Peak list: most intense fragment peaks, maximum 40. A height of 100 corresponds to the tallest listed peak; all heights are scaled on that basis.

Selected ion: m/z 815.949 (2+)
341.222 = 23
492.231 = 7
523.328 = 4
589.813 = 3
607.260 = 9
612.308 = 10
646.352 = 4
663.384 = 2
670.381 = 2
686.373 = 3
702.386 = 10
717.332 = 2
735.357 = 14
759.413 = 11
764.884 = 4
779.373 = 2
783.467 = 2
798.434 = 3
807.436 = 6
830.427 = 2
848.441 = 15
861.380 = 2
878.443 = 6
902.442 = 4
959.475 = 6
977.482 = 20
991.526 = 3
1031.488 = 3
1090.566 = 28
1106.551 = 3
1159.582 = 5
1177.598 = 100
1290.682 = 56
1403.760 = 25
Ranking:
1. INLLSLELKDSEEK: confident, 99%
Modified residues: none | Chemical formula: C71H123N17O26 | Calculated monoisotopic mass: 1629.8825 Da | Bonds covered: 10 of 13 | Measured neutral mass: 1629.883 Da | Order not shown by the fragments: S11-K14
Ions assigned:
341.222 b(3)
492.231 y(4)
523.328 b(5)-H2O
607.260 y(5)
702.386 y(12)++
735.357 y(6)
759.413 y(13)++
783.467 b(7)
807.436 precursor-NH3++
830.427 y(7)-H2O
848.441 y(7)
959.475 y(8)-H2O
977.482 y(8)
1090.566 y(9)
1159.582 y(10)-H2O
1177.598 y(10)
1290.682 y(11)
1403.760 y(12)

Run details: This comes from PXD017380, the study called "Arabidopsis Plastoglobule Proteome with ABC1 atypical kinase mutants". Organism of origin: Arabidopsis thaliana. Conditions of this sample: strain: Col-0; time: 2.5 weeks growth; medium: soil, 16 hour photoperiod. Cleaved with trypsin. Acquisition instrument: Q Exactive.